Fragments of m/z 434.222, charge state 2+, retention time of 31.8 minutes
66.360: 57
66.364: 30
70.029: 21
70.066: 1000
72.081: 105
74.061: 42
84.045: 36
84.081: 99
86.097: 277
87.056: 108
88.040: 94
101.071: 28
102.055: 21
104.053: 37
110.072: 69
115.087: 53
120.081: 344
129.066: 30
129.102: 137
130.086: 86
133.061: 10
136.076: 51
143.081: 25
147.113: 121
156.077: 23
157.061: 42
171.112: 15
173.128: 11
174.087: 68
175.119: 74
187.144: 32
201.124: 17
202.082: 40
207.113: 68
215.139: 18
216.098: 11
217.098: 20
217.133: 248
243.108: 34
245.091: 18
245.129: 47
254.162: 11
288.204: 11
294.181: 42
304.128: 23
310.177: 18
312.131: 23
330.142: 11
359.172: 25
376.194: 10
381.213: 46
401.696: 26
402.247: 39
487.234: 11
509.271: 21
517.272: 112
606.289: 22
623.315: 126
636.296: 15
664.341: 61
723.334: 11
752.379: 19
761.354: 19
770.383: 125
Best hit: PFNQSFK (firm, 99%)
Mods: none | Molecular formula: C41H58N10O11 | Calculated monoisotopic mass: 866.4287 Da | Cleavages seen: 6 of 6 | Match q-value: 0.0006 | Measured neutral mass: 866.429 Da | Residues the ladder does not order: none
Identified fragments:
- imm P, 70.066
- imm F, 120.081
- a2, 217.133
- y1-H2O, 129.102
- y5, 623.315
- y6, 770.383
- y1, 147.113
- imm N, 87.056
- imm K-NH3, 84.081
- y1-NH3, 130.086
- b2, 245.129
- y3, 381.213
- y2, 294.181
- imm Q-NH3, 84.045
- internal NQ, 243.108
- imm Q, 101.071
- b3, 359.172
- internal NQS-H2O, 312.131
- y5-NH3, 606.289
- y4, 509.271
- y6-H2O, 752.379
- b4, 487.234
- internal NQS, 330.142
- internal QS, 216.098

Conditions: Species sampled: Giardia lamblia ATCC 50803. The sample: material: trophozoite cells; medium: TYI-S-33; strain: WB-C6; genotype: parental, metronidazole sensitive. The digest was prepared with trypsin. MS2 spectra: HCD, acquired on Q Exactive Plus.